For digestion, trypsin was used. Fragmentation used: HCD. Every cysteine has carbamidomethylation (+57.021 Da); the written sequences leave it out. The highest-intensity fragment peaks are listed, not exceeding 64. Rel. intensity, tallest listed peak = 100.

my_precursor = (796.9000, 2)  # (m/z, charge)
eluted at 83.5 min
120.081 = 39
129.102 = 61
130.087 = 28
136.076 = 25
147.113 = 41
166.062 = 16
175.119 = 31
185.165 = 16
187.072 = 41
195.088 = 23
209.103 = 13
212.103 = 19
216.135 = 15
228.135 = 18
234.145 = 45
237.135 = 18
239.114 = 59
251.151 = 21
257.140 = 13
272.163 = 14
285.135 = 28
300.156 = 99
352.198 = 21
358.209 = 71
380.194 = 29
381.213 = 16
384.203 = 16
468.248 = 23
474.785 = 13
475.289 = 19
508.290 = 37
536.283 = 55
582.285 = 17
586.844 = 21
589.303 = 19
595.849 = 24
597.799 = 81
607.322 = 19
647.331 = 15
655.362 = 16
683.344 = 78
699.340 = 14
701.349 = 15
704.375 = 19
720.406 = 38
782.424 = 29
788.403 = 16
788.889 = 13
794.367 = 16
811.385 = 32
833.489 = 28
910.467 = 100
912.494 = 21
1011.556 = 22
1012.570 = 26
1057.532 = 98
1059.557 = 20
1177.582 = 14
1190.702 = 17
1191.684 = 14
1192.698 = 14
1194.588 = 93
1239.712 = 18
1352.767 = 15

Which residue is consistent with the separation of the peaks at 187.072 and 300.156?
Gap 113.084: leucine or isoleucine (L/I), residue mass 113.084.

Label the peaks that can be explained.
- 147.11: y1
- 234.15: y2
- 381.21: y3
- 468.25: y4
- 582.29: y5
- 811.39: y7
- 1057.53: y9
- 1194.59: y10
- 597.80: y10(2+)
- 647.33: y11(2+)
- 187.07: b2
- 300.16: b3
- 536.28: b5
- 683.34: b6
- 782.42: b7
- 910.47: b8
- 129.10: y1-H2O
- 130.09: y1-NH3
- 216.14: y2-H2O
- 794.37: y7-NH3
- 1177.58: y10-NH3
- 272.16: a3
- 508.29: a5
- 788.40: precursor-NH3(2+)
- 228.14: int. VQ
- 237.14: int. VH
- 257.14: int. HF-CO
- 285.14: int. HF
- 384.20: int. VHF
- 120.08: imm. F

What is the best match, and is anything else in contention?
  GELVHFVQTNSFSK, 90%

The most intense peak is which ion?
What appears at m/z 910.467 is b8, namely the first 8 residues (GELVHFVQ), charge 1+.

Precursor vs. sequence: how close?
Error -8.8 ppm vs. calculated m/z 796.9070.